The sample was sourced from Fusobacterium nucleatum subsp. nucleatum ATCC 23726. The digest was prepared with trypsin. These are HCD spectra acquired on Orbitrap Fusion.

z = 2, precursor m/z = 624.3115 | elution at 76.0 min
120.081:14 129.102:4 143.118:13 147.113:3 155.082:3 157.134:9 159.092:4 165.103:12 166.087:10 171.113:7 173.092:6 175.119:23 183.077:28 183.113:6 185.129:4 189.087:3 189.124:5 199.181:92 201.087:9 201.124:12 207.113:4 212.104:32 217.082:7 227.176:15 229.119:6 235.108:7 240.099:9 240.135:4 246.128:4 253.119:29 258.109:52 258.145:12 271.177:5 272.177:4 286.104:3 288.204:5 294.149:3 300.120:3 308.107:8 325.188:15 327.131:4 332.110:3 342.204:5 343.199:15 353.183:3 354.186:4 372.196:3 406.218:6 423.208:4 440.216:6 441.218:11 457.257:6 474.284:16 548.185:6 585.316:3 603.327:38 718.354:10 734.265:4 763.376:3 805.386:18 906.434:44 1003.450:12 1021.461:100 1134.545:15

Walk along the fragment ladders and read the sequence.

The precursor, m/z 624.3115 with charge state 2+, has neutral mass 1246.608 Da.

The y series is read from the C-terminus and starts from water plus a proton (19.018):
y1 175.119: +156.101 = R
y2 288.204: +113.085 = L/I
y3 474.284: +186.080 = W
y4 603.327: +129.043 = E
y5 718.354: +115.027 = D
y6 805.386: +87.032 = S
y7 906.434: +101.048 = T
y8 1021.461: +115.027 = D
y9 1134.545: +113.084 = L/I
Delta (MH+ - last y): 113.07 = L/I

b series, read from the N-terminus, starting from a proton (1.007):
b2 227.176: +226.169 = a gap consistent with L/I + L/I
b3 342.204: +115.028 = D

Assigned peptide IIDTSDEWIR, theoretical mass 1246.619 Da. Telling L from I takes more than these masses.

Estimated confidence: fairly high
Peak assignments:
y8 1021.461
a2 199.181
y7 906.434
y4 603.327
y1 175.119
y6 805.386
y3 474.284
y9 1134.545
b2 227.176
int(ID-CO) 201.124
y8-H2O 1003.450
y5 718.354
int(DT) 217.082
y3-NH3 457.257
int(ID) 229.119
b3 342.204
y2 288.204
y2-NH3 271.177
Imm-W 159.092
int(TS) 189.087
int(SDE) 332.110
y4-H2O 585.316